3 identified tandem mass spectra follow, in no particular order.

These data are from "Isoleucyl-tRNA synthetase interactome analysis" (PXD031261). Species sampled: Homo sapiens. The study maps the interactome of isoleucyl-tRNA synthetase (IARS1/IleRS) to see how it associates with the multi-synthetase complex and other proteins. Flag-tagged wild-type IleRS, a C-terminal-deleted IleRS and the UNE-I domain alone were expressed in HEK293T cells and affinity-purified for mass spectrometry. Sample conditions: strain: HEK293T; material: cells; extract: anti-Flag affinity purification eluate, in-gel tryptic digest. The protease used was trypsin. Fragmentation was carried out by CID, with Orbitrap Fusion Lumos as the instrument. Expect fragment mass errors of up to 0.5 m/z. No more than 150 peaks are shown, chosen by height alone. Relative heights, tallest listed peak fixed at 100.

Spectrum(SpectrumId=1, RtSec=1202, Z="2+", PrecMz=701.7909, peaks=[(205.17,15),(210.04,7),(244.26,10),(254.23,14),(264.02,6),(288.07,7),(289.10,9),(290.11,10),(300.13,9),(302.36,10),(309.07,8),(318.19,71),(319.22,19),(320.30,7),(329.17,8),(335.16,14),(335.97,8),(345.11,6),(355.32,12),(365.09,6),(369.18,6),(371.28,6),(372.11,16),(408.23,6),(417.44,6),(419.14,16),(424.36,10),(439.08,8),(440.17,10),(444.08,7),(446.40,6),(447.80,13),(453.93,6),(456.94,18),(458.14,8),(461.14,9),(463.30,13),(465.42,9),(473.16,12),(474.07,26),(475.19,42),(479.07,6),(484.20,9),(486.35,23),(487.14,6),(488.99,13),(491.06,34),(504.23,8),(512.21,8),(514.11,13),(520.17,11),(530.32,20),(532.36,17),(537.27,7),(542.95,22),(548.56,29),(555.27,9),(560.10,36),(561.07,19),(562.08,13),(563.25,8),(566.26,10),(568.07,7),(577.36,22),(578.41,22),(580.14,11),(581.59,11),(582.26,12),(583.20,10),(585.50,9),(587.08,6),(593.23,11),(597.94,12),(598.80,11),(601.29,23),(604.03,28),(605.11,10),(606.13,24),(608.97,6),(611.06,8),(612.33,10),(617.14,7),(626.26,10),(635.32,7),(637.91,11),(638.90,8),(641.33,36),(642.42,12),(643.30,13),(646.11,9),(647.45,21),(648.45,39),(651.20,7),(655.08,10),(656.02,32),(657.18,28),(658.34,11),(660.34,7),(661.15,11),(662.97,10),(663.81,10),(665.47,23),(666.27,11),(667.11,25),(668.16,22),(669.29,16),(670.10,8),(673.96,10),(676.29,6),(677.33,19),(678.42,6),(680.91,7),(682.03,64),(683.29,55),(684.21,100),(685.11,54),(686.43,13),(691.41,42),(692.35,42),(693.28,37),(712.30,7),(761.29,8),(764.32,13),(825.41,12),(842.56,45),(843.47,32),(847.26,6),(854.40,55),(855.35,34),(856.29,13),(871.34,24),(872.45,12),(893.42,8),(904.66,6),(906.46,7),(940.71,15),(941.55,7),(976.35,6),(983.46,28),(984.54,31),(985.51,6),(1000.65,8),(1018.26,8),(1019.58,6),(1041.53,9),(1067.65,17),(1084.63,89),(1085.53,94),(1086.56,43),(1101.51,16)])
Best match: M(+15.99)GITEYNN(+0.98)QC(+57.02)R, probability 0.85; M(+15.99)GITEYN(+0.98)NQC(+57.02)R, probability 0.10
The doubt is over which residue is modified.
From protein: Isoleucine--tRNA ligase, cytoplasmic (IARS1, P41252); Position in protein: 111-121; Precursor neutral mass: 1401.567 Da
Assigned peaks, assuming the first: y2 (335.16), y3 (463.30), y5 (692.35), y7 (984.54), y8 (1085.53), b2 (205.17), b3 (318.19), b7 (825.41), b3-H2O (300.13), b5-H2O (530.32), y7 M+1 (985.51), y8 M+1 (1086.56)

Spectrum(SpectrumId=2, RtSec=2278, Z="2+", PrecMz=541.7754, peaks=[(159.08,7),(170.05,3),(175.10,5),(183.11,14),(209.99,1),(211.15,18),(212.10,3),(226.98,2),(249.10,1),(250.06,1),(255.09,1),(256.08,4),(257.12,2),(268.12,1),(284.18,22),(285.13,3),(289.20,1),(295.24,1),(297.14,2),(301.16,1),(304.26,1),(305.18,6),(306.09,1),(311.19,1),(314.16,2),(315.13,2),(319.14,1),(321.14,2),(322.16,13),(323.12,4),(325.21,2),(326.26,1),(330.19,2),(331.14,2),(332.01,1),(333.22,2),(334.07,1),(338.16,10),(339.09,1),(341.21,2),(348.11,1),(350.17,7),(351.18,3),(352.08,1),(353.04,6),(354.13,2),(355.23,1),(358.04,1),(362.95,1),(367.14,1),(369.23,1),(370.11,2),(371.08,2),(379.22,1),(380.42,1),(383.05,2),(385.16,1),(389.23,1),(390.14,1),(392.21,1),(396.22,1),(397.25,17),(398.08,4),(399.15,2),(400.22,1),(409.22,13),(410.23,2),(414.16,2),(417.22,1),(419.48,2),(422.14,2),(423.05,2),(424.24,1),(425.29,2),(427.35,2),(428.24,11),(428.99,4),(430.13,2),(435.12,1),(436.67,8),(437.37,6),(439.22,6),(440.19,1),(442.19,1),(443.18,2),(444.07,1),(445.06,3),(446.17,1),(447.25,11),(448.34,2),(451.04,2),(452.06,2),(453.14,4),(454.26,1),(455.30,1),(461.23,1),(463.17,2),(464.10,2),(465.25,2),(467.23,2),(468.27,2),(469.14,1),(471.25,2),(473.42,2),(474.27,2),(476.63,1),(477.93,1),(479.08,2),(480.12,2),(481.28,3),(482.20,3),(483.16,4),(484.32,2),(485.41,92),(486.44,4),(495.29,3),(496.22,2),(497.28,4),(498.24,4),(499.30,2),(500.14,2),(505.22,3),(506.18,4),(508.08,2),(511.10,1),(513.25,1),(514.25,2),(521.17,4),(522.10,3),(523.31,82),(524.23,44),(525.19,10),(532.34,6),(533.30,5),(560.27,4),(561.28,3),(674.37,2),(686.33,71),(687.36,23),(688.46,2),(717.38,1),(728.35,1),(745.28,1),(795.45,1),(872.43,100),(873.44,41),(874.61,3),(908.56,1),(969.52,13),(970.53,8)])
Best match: LPWYNAYR, probability 0.99
From protein: Isoleucine--tRNA ligase, cytoplasmic (IARS1, P41252); Position in protein: 654-661; Precursor neutral mass: 1081.536 Da
Assigned peaks: y1 (175.10), y2 (338.16), y3 (409.22), y4 (523.31), y5 (686.33), y6 (872.43), y6(2+) (436.67), y7 (969.52), y7(2+) (485.41), b2 (211.15), b3 (397.25), b4 (560.27), b5 (674.37), y4-H2O (505.22), a2 (183.11), a4 (532.34), imm W (159.08), b3 M+1 (398.08), y3 M+1 (410.23), y5 M+1 (687.36), y6 M+1 (873.44), y7 M+1 (970.53)

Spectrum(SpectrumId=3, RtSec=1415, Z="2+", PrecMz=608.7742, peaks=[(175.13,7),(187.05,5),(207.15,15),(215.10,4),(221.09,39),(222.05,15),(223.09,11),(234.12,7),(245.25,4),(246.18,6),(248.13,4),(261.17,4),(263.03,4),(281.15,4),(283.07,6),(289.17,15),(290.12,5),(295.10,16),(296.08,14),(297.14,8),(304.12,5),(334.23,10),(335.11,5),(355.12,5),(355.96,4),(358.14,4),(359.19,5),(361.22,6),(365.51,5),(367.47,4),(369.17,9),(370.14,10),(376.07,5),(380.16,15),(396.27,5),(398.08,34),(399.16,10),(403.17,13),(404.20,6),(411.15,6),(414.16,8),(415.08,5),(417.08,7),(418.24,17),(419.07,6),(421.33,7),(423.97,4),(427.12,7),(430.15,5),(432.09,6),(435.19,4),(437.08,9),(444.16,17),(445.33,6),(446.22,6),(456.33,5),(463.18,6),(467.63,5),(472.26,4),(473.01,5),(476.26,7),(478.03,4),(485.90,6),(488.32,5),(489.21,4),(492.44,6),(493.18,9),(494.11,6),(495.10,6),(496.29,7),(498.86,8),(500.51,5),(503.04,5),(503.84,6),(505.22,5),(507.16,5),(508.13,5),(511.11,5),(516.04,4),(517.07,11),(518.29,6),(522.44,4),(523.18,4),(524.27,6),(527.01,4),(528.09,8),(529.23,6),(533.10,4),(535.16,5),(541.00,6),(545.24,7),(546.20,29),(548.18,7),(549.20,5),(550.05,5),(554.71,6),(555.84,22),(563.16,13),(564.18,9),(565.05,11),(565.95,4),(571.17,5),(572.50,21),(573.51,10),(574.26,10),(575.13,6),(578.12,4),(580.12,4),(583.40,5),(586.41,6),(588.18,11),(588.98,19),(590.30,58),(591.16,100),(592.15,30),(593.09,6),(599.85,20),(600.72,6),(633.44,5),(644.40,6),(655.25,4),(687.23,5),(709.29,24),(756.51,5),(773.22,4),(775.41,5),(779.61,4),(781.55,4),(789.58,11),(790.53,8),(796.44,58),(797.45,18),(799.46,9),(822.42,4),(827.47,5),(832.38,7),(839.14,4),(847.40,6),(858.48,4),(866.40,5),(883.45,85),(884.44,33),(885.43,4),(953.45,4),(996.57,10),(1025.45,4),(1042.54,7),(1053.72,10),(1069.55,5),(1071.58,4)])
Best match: YGLSSM(+31.99)QGWR, probability 0.90
Precursor neutral mass: 1215.534 Da
Assigned peaks: y1 (175.13), y2 (361.22), y3 (418.24), y4 (546.20), y5 (709.29), y6 (796.44), y7 (883.45), y8 (996.57), b2 (221.09), b3 (334.23), b7 (799.46), y7-NH3 (866.40), b4-H2O (403.17), b9-NH3 (1025.45), prec-H2O(2+) (599.85), y3 M+1 (419.07), y6 M+1 (797.45), y7 M+1 (884.44)